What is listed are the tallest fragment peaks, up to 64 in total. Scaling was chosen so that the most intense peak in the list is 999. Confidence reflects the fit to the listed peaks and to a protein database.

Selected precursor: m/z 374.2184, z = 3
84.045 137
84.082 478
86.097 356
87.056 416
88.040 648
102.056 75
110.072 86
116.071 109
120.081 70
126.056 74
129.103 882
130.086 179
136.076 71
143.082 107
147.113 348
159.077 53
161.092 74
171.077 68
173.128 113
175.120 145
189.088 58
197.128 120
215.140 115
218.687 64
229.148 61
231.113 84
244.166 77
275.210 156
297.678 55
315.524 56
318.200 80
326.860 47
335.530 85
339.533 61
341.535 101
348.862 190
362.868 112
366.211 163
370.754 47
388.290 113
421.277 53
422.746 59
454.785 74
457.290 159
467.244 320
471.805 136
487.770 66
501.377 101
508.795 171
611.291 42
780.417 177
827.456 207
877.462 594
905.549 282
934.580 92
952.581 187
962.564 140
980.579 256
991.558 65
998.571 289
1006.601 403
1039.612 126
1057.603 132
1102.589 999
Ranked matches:
- NTM[Oxidation]EKLIKK (high, 99%)
Modifications: oxidation on M3 | Elemental formula: C48H89N13O15S | Theoretical neutral mass: 1119.6322 Da | Protein match: Mitogen-activated protein kinase kinase kinase 12 (MAP3K12, Q12852) | Organism: Homo sapiens | Observed mass: 1119.633 Da
Interpreted peaks: E-H2O immonium 84.05, K-NH3 immonium 84.08, L/I immonium 86.10, a1 87.06, E immonium 102.06, y1-H2O 129.10, y1-NH3 130.09, y1 147.11, y2 275.21, y6-H2O^2+ 370.75, y3 388.29, b8^2+ 487.77, y4 501.38, y7 905.55, y8 1006.60

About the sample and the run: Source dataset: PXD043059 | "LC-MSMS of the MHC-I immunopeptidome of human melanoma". Species of origin: Homo sapiens. Experimental condition: extract: MHC class I immunoprecipitated peptides. Undigested sample; no protease applied. Measured on orbitrap.